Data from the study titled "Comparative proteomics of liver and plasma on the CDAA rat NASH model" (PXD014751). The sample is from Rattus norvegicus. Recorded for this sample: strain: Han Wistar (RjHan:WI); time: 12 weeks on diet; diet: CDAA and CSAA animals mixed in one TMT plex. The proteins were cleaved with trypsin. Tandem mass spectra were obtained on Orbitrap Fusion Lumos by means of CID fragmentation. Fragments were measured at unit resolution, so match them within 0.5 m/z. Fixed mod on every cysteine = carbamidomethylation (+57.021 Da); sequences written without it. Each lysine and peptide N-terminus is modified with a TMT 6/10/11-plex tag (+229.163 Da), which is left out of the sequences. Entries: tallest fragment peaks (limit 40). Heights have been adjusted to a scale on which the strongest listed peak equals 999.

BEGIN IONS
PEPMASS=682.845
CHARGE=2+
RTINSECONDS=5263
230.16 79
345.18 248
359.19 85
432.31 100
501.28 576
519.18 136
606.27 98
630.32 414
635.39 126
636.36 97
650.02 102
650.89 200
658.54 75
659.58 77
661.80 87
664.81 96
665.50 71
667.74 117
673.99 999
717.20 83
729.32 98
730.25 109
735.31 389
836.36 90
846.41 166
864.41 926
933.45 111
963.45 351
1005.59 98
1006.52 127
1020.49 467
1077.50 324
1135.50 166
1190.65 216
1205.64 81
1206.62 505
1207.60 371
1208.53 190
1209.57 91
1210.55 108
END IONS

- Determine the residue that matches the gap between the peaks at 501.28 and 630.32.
  For a gap of 129.04, the match is glutamate (E), with residue mass 129.04.

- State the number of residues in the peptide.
  10 residues in total.

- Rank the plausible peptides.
  DSSSEEVNLR
Assignment confidence: 99%

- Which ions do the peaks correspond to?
  345.18 (b1); 432.31 (b2); 501.28 (y4); 519.18 (b3); 606.27 (b4); 630.32 (y5); 673.99 (precursor-18^2); 735.31 (b5); 836.36 (a6); 846.41 (y7); 864.41 (b6); 933.45 (y8); 963.45 (b7); 1020.49 (y9); 1077.50 (b8); 1190.65 (b9)